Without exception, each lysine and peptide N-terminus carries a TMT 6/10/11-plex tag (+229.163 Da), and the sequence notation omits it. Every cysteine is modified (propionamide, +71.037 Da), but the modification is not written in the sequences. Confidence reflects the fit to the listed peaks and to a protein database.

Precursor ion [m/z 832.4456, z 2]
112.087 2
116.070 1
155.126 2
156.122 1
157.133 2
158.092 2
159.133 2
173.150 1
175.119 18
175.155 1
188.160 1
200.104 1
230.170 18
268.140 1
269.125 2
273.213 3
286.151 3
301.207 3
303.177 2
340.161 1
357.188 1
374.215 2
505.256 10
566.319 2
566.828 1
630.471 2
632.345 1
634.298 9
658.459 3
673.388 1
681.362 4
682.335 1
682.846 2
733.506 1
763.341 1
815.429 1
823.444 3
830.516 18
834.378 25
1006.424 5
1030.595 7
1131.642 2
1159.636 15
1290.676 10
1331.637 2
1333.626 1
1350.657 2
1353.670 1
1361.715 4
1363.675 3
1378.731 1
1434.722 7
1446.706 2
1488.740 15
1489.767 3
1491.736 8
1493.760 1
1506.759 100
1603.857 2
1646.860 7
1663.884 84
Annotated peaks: [(175.12, "y1 +R"), (303.18, "y2 +Q"), (374.22, "y3 +A"), (505.26, "y4 +M"), (634.30, "y5 +E"), (763.34, "y6 +E"), (834.38, "y7 +A"), (1006.42, "y9 +GD"), (1363.68, "y10 +K"), (301.21, "b1 +A"), (658.46, "b2 +K"), (830.52, "b4 +GD"), (1030.60, "b6 +AE"), (1159.64, "b7 +E"), (1290.68, "b8 +M"), (1361.72, "b9 +A"), (681.36, "b9(2+)"), (1489.77, "b10 +Q"), (158.09, "y1-NH3"), (286.15, "y2-NH3"), (357.19, "y3-NH3"), (273.21, "a1"), (630.47, "a2"), (1131.64, "a7"), (823.44, "prec-H2O(2+)"), (1663.88, "prec"), (112.09, "immonium R-NH3"), (230.17, "intact tag")]
First choice: AKGDAEEMAQR
Assignment confidence: 99%
PTMs: only the fixed ones
Elemental formula: C63[13C]8H120N18[15N]2O23S
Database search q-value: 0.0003
Stretches of unproven order: G3-D4

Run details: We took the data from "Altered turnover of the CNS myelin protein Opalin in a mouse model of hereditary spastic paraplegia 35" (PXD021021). The sample was sourced from Mus musculus. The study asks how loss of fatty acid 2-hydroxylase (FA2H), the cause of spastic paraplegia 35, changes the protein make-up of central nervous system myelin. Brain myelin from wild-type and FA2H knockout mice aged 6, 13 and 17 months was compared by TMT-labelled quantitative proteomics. Experimental condition: material: brain myelin; mixed conditions: wild type and FA2H knockout at 6, 13 and 17 months. Digestion protease: trypsin. Run on LTQ Orbitrap Velos. Fragments with a clear isotope pattern were recalculated as singly charged ions.